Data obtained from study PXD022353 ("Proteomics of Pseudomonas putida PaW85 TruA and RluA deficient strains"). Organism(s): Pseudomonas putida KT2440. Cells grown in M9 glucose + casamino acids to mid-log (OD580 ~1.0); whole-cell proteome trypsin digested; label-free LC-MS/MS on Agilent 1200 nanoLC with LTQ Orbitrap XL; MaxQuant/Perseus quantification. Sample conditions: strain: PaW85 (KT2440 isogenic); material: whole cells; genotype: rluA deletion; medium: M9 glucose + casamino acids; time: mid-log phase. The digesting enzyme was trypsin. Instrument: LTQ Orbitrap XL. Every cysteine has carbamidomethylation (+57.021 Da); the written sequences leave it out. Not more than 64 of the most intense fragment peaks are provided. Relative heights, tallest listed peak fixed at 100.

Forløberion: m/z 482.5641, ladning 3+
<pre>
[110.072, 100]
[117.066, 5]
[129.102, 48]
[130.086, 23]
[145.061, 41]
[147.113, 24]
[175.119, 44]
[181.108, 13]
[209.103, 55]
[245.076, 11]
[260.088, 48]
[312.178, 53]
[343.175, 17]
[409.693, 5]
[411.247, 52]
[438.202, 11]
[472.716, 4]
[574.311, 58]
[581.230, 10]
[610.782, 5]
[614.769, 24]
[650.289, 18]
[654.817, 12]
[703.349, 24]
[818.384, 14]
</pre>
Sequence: HAQEDESGRAFAK
Confidence: 0.90
Elemental formula: C60H92N20O22 | Theoretical neutral mass: 1444.6695 Da | Precursor error: +0.7 ppm | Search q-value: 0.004 | Protein: Formimidoylglutamate deiminase (hutF, Q88CZ3) | Order not shown by the fragments: Q3-D5, E6-F11
Fragment annotation:
110.072  Imm-H
129.102  y1-H2O
130.086  y1-NH3
147.113  y1
181.108  a2
209.103  b2
581.230  b5
610.782  y11-NH3^2
614.769  b11^2
650.289  b12^2
654.817  y12^2
Likely co-fragmented peptide: SGDEYVHR [z=2] - b2 145.061, y1 175.119, b3 260.088, y2 312.178, y3 411.247, y4 574.311, y5 703.349, y6 818.384